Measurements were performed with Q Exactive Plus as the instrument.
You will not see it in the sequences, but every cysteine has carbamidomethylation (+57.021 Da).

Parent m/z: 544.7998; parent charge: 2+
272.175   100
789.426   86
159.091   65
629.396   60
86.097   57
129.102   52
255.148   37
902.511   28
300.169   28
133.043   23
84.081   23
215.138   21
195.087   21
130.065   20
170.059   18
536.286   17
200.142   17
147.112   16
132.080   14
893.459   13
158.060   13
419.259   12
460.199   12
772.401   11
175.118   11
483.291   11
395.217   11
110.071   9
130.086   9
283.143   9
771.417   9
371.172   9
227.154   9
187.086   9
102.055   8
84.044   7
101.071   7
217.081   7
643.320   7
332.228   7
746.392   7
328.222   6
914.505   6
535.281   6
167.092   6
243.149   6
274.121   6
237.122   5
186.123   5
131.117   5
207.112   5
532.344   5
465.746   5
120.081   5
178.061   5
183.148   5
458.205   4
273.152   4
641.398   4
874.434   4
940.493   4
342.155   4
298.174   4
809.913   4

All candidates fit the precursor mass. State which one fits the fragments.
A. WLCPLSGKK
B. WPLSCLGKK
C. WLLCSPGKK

Answer A: WLCPLSGKK. The counts of b and y ions that match are 10 for A, 3 for B and 7 for C.

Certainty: 99%
Fragment matches: 84.081 Imm-K-17 | 86.097 Imm-L/I | 129.102 y1-18 | 130.086 y1-17 | 133.043 Imm-C(cam) | 147.112 y1 | 159.091 Imm-W | 186.123 int GK | 255.148 int SGK-18 | 272.175 a2 | 273.152 int SGK | 274.121 int LC | 298.174 int PLS | 300.169 b2 | 332.228 y3 | 371.172 int LCP | 395.217 y7(2+) | 419.259 y4 | 458.205 int CPLS | 460.199 b3 | 483.291 int PLSGK | 532.344 y5 | 536.286 precursor-17(2+) | 629.396 y6 | 771.417 y7-18 | 772.401 y7-17 | 789.426 y7 | 902.511 y8